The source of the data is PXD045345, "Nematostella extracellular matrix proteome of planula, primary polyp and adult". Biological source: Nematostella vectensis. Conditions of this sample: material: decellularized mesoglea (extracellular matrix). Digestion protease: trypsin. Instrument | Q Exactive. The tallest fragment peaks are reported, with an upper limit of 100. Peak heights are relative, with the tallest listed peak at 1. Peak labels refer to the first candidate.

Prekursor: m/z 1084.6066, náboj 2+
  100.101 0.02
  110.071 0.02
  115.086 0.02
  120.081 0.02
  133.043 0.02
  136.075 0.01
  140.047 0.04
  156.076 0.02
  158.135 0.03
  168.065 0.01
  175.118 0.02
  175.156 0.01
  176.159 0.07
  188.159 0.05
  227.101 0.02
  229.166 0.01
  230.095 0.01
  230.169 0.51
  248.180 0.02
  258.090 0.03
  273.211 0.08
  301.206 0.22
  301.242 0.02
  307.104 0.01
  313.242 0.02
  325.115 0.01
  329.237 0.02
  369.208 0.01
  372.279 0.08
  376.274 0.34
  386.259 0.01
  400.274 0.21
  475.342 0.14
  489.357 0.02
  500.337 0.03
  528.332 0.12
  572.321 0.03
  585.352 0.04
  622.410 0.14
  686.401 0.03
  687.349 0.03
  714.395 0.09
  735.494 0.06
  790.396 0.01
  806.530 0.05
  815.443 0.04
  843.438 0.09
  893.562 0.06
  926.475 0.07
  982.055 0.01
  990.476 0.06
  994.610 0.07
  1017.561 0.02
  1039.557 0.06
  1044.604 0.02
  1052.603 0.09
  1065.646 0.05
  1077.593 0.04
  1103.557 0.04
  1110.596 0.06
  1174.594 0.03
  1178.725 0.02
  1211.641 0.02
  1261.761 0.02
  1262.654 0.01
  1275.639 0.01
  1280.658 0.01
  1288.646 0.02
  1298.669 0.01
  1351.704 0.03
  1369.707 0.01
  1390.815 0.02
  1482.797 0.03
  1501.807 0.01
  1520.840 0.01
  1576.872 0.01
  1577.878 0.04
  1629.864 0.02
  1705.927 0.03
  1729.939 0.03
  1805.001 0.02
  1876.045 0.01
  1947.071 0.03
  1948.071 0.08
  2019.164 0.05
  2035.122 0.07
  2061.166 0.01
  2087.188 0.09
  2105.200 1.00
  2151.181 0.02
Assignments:
376.274  y1
475.342  y2
622.410  y3
735.494  y4
806.530  y5
893.562  y6
994.610  y7
1065.646  y8
1178.725  y9
301.206  b1
400.274  b2
528.332  b3
585.352  b4
714.395  b5
843.438  b6
990.476  b7
1103.557  b8
1174.594  b9
1275.639  b10
1261.761  y10-CH4SO
1390.815  y11-CH4SO
1576.872  y13-CH4SO
926.475  b7-CH4SO
1039.557  b8-CH4SO
1110.596  b9-CH4SO
1211.641  b10-CH4SO
1298.669  b11-CH4SO
1369.707  b12-CH4SO
1482.797  b13-CH4SO
1629.864  b14-CH4SO
273.211  a1
372.279  a2
500.337  a3
686.401  a5
815.443  a6
1052.603  precursor-CH4SO²⁺
120.081  immonium F
230.169  intact tag
Top candidate: [+229.1629]-AVQGEEM[+15.9949]LATSALFVK[+229.1629]
Conf.: secure, 99%
Mods: a TMT 6/10/11-plex tag on the N-terminus, oxidation on M7 and a TMT 6/10/11-plex tag on K16; Formula: C91[13C]8H164N20[15N]2O29S; Calculated mass: 2167.1964 Da; Precursor mass error: +1.0 ppm; Matched intensity: 57%; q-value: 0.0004; From protein: Uncharacterized protein (NEMVEDRAFT_v1g247335, A7STM9); Residues: 451-466; Taxon: Nematostella vectensis; Observed mass: 2167.199 Da